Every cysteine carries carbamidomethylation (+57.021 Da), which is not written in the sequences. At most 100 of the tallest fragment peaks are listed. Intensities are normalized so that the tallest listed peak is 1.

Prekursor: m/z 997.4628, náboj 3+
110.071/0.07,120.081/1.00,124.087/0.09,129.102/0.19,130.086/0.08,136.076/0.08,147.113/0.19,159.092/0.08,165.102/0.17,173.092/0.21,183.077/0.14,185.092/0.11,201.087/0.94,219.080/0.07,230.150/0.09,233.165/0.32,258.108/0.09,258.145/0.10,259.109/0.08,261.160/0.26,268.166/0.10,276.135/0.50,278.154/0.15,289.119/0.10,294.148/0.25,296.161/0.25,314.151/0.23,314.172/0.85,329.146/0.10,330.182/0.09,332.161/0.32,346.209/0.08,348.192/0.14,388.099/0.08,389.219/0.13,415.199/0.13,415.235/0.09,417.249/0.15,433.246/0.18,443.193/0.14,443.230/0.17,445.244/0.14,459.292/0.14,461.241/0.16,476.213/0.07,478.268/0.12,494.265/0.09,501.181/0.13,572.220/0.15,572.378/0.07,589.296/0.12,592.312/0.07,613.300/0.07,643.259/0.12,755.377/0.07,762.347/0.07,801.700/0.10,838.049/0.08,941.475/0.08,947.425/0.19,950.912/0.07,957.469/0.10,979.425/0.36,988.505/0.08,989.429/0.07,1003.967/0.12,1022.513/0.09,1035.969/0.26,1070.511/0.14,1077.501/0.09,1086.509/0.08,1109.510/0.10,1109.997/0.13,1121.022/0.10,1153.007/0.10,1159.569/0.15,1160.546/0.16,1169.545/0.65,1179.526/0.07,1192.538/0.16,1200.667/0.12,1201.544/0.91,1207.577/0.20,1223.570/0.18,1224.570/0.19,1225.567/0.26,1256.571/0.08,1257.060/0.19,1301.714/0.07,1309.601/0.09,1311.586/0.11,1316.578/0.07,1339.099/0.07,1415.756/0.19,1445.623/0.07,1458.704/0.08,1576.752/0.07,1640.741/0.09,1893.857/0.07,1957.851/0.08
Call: EALFQPSFLGM(ox)ESCGIHETTFNSIMK (45%); EALFQPSFLGMESCGIHETTFNSIM(ox)K (40%); EALFQPSFLGMESCGIH(ox)ETTFNSIMK (10%)
Same sequence; the site is what is uncertain.
Observed mass: 2989.367 Da
Ions assigned under the best match: 110.071 [imm(H)], 120.081 [imm(F)], 129.102 [y1-18], 130.086 [y1-17], 147.113 [y1], 173.092 [a2], 183.077 [b2-18], 185.092 [PS internal], 201.087 [b2], 233.165 [LF-28 internal], 261.160 [LF internal], 276.135 [FQ internal], 278.154 [y2], 296.161 [b3-18], 314.151 [PSF-18 internal], 314.172 [b3], 330.182 [SFL-18 internal], 332.161 [PSF internal], 348.192 [SFL internal], 389.219 [LFQ internal], 433.246 [a4], 443.230 [b4-18], 445.244 [PSFL internal], 461.241 [b4], 478.268 [y4], 589.296 [b5], 592.312 [y5], 755.377 [b7-18], 941.475 [y8], 947.425 [y17-64^2], 950.912 [y16^2], 979.425 [y17^2], 1003.967 [y18-64^2], 1035.969 [y18^2], 1070.511 [y9], 1077.501 [y19-64^2], 1109.510 [y19^2], 1121.022 [y20-64^2], 1153.007 [y20^2], 1169.545 [y21-64^2], 1192.538 [y21-18^2], 1201.544 [y21^2], 1207.577 [y10], 1256.571 [y22-18^2], 1257.060 [b22^2], 1339.099 [y23^2], 1893.857 [y17-64], 1957.851 [y17]

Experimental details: The sample is from Mus musculus. The peptides result from digestion with trypsin. Acquired on Orbitrap Fusion Lumos with HCD.